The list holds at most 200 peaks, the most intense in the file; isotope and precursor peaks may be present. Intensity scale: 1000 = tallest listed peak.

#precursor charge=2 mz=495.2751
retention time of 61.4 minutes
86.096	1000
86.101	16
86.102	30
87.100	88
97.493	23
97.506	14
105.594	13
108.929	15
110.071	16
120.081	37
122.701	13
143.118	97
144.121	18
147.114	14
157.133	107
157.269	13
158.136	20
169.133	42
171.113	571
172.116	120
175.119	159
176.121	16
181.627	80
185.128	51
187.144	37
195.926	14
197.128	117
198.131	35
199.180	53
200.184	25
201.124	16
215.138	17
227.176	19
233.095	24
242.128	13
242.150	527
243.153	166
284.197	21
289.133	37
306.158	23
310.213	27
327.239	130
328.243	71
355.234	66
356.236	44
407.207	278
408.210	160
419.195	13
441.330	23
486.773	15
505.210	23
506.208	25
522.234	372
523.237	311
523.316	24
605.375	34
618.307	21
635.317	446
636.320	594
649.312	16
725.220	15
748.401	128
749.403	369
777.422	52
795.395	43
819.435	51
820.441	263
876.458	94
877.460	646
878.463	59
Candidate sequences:
1) LGALIDTMR 99%
Modifications: none | Elemental formula: C42H76N12O13S | Calculated monoisotopic mass: 988.5376 Da | Backbone bonds with an ion: 8 of 8 | Order taken from the database: none
Ion assignments: 175.119 y1 +R; 306.158 y2 +M; 407.207 y3 +T; 522.234 y4 +D; 635.317 y5 +I; 748.401 y6 +L; 819.435 y7 +A; 876.458 y8 +G; 171.113 b2 +LG; 242.150 b3 +A; 355.234 b4 +L; 289.133 y2-NH3; 505.210 y4-NH3; 143.118 a2; 327.239 a4; 157.133 AL-CO internal; 185.128 AL internal; 199.180 LI-CO internal; 227.176 LI internal; 233.095 TM internal; 86.096 immonium L/I; 87.100 immonium L/I isotope; 144.121 a2 isotope; 158.136 AL-CO internal isotope; 172.116 b2 isotope; 176.121 y1 isotope; 243.153 b3 isotope; 408.210 y3 isotope

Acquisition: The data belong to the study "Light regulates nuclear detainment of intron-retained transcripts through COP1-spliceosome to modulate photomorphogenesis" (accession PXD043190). Taxon: Arabidopsis thaliana. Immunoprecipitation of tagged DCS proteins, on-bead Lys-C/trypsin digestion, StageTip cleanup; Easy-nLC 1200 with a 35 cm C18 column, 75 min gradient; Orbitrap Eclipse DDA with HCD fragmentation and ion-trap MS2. Protease for the digest: trypsin. Ions fragmented via HCD.